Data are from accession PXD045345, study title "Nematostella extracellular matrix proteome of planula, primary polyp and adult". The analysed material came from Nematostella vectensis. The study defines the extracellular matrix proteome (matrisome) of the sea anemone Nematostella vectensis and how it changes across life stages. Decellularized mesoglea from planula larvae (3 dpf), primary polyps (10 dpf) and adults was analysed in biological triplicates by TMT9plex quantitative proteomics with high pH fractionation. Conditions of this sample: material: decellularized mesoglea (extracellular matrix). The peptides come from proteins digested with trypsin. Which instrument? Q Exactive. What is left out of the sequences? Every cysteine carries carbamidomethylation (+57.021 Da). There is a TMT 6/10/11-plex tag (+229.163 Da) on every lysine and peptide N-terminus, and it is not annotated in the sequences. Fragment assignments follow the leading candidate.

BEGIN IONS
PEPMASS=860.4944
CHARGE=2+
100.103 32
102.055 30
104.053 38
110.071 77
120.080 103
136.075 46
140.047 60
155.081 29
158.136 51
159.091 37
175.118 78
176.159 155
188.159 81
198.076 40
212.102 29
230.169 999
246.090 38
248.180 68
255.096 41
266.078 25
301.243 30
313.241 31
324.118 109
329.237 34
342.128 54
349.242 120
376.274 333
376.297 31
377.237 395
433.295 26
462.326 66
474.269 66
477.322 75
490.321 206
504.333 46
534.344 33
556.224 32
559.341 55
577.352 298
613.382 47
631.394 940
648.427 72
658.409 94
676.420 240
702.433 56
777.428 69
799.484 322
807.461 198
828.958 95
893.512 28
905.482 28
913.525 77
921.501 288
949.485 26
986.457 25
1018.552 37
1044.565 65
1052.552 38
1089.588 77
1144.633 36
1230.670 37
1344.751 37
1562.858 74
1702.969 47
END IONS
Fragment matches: 376.274 -> y1 +K, 477.322 -> y2 +T, 534.344 -> y3 +G, 631.394 -> y4 +P, 702.433 -> y5 +A, 799.484 -> y6 +P, 913.525 -> y7 +N, 1044.565 -> y8 +M, 1230.670 -> y10 +SV, 377.237 -> b1 +F, 490.321 -> b2 +I, 577.352 -> b3 +S, 676.420 -> b4 +V, 807.461 -> b5 +M, 921.501 -> b6 +N, 1018.552 -> b7 +P, 1089.588 -> b8 +A, 613.382 -> y4-H2O, 559.341 -> b3-H2O, 658.409 -> b4-H2O, 349.242 -> a1, 462.326 -> a2, 648.427 -> a4, 893.512 -> a6, 155.081 -> PG internal, 212.102 -> NP internal, 246.090 -> MN internal, 104.053 -> immonium M, 120.080 -> immonium F, 230.169 -> cleaved tag
What it could be:
1. FISVMNPAPGTK - 0.99
Modifications: only the fixed ones; Theoretical neutral mass: 1718.9795 Da; Intensity explained: 75%; Backbone bonds with an ion: 11 of 11; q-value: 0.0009; From protein: 2-methoxy-6-polyprenyl-1,4-benzoquinol methylase, mitochondrial (NEMVEDRAFT_v1g240977, A7RVI7); Species: Nematostella vectensis; Neutral mass: 1718.974 Da; Stretches of unproven order: none